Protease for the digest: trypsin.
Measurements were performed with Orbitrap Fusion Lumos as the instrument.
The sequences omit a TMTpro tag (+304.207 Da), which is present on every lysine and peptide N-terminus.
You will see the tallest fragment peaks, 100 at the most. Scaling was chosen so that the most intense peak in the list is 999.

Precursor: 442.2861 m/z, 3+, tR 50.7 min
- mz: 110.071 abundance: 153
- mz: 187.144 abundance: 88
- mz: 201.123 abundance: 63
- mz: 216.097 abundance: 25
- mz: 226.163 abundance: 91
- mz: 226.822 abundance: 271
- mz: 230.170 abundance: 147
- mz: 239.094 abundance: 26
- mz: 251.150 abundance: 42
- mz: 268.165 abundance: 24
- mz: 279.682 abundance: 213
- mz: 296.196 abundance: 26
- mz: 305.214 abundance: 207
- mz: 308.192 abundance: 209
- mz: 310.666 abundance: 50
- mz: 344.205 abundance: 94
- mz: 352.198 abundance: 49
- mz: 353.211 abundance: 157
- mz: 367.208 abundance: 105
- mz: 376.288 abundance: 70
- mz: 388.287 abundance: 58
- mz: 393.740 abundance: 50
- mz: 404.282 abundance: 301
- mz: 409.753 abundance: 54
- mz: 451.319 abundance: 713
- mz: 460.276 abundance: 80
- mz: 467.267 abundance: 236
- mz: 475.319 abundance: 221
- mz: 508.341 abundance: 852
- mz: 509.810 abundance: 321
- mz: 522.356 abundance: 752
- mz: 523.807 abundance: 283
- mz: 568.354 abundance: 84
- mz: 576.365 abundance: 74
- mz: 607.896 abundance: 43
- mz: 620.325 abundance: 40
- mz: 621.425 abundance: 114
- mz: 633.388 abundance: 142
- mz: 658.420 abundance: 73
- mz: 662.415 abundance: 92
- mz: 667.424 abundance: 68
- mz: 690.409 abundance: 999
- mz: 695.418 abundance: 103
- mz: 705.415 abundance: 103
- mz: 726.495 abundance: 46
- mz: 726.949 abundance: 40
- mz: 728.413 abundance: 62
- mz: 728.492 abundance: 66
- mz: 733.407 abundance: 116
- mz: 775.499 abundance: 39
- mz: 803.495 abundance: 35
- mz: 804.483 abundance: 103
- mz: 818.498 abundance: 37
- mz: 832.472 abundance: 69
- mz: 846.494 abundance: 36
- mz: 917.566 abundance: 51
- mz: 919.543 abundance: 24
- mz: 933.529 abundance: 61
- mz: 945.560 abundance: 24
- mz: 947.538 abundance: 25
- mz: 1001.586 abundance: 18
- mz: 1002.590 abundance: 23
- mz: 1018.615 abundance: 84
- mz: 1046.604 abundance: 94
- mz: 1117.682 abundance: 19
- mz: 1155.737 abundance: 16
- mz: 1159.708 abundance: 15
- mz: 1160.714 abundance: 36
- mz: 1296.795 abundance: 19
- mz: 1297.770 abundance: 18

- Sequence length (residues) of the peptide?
  8 residues long.

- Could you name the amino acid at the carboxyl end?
  K, that is, lysine.

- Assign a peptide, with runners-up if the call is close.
  VATGGIAK, very high

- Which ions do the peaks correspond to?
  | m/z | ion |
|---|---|
| 451.319 | y1 |
| 226.163 | y1^2+ |
| 522.356 | y2 |
| 404.282 | b1 |
| 475.319 | b2 |
| 576.365 | b3 |
| 633.388 | b4 |
| 690.409 | b5 |
| 803.495 | b6 |
| 376.288 | a1 |
| 662.415 | a5 |
| 775.499 | a6 |
| 216.097 | internal TGG |
| 305.214 | whole tag |

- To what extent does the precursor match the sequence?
  Theoretical m/z = 442.2863, thus error = -0.5 ppm.

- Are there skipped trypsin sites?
  No.

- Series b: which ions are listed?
  b1, b2, b3, b4, b5 and b6.